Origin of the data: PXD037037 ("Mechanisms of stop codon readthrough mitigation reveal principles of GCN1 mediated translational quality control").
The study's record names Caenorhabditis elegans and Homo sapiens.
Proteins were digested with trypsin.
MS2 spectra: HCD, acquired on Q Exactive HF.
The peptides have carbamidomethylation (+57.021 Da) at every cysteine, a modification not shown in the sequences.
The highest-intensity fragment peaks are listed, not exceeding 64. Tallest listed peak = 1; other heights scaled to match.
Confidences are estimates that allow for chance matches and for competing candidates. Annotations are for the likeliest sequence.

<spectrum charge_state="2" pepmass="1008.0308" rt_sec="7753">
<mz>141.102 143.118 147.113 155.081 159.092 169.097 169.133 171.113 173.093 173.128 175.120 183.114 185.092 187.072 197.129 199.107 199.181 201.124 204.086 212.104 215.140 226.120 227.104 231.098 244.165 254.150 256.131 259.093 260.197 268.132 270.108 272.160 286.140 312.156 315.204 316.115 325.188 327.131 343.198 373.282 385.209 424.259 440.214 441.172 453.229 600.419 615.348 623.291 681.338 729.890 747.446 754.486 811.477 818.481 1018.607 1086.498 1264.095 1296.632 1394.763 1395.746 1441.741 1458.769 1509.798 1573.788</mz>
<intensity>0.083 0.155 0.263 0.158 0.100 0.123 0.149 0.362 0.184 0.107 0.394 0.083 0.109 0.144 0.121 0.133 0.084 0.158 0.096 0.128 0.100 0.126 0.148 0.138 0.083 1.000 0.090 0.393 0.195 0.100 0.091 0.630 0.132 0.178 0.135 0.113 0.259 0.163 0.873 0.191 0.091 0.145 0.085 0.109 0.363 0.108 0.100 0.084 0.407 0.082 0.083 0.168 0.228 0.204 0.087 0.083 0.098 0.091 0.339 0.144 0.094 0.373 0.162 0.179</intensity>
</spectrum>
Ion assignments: 147.113 [y1 +K] | 260.197 [y2 +I] | 373.282 [y3 +I] | 600.419 [y5 +NI] | 747.446 [y6 +M(ox)] | 818.481 [y7 +A] | 1018.607 [y9 +SI] | 1458.769 [y13] | 729.890 [y13++] | 1573.788 [y14 +D] | 173.093 [b2 +AT] | 272.160 [b3 +V] | 343.198 [b4 +A] | 754.486 [y7-CH4SO] | 1394.763 [y13-CH4SO] | 1441.741 [y13-NH3] | 1509.798 [y14-CH4SO] | 155.081 [b2-H2O] | 254.150 [b3-H2O] | 325.188 [b4-H2O] | 424.259 [b5-H2O] | 244.165 [a3] | 315.204 [a4] | 143.118 [int VA-CO] | 171.113 [int VA] | 173.128 [int TV-CO] | 183.114 [int TV-H2O] | 201.124 [int TV] | 212.104 [int PN] | 286.140 [int AVD] | 312.156 [int VDP] | 327.131 [int DPN] | 385.209 [int VAVD] | 441.172 [int PNDN]
Ranking:
1) ATVAVDPNDNSIAM(ox)NIIIK, 99%
Modifications: oxidation on M14; Molecular formula: C86H147N23O30S; Mass error: +3.3 ppm; Explained intensity: 63%; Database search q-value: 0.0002; Protein: Probable coatomer subunit gamma (copg-1, Q22498); Residues: 837-855; Stretches of unproven order: A1-T2, P7-N10, S11-I12, N15-I16